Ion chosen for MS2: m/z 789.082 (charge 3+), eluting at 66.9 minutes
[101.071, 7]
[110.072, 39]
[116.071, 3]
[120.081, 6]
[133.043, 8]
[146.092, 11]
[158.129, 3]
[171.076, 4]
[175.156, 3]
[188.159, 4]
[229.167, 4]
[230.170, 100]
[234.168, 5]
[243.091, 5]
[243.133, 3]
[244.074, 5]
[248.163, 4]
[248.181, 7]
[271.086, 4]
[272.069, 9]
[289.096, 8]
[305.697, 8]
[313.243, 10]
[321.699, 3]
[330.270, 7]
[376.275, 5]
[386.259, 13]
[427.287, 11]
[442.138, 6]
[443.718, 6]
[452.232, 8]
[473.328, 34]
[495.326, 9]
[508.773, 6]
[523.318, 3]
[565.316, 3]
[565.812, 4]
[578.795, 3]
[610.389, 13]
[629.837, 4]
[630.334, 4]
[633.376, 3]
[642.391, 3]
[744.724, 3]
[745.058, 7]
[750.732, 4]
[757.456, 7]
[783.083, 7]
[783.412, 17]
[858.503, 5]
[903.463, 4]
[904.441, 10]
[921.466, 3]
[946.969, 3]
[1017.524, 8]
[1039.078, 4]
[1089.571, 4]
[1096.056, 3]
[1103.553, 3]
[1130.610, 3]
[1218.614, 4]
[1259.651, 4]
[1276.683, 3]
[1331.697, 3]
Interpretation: QC[Carbamidomethyl]STSK[TMT6plex]LLEAC[Carbamidomethyl]TFHK[TMT6plex]P (99%)
Monoisotopic mass: 2364.2336 Da
Intensity explained: 73%
Bonds covered: 10 of 15
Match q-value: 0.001
Source protein: Serotransferrin (TF, Q29443)
Taxon: Bos taurus
Order taken from the database: Q1-C2, S3-K6, A10-C11
Matched peaks:
a(1) 101.07
H immonium 110.07
y(1) 116.07
F immonium 120.08
C(cam) immonium 133.04
whole tag 230.17
int. LE 243.13
b(2)-H2O 271.09
b(2)-NH3 272.07
b(2) 289.10
y(3)++ 305.70
b(6)-H2O++ 452.23
y(2) 473.33
int. HK[TMT6plex] 495.33
b(7)-H2O++ 508.77
b(8)-H2O++ 565.32
b(8)-NH3++ 565.81
y(3) 610.39
b(9)-H2O++ 629.84
b(9)-NH3++ 630.33
int. STSK[TMT6plex] 633.38
int. FHK[TMT6plex] 642.39
y(4) 757.46
parent-H2O+++ 783.08
parent-NH3+++ 783.41
y(5) 858.50
b(6)-H2O 903.46
b(6)-NH3 904.44
b(6) 921.47
b(14)++ 946.97
b(7)-NH3 1017.52
y(14)++ 1039.08
y(7) 1089.57
b(8)-NH3 1130.61
y(8) 1218.61
b(9)-NH3 1259.65
b(9) 1276.68
y(9) 1331.70

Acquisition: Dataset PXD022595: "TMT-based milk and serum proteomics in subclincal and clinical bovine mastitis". Species: Bos taurus. Naturally occurring bovine mastitis was studied by quantifying milk and serum proteome changes in healthy cows, cows with subclinical mastitis and cows with clinical mastitis. Samples from individual cows were TMT sixplex labelled together with a pooled internal standard and analysed by shotgun LC-MS/MS; these runs are the serum sets. Sample conditions: material: serum. Proteolytic enzyme: trypsin. The instrument used was Q Exactive.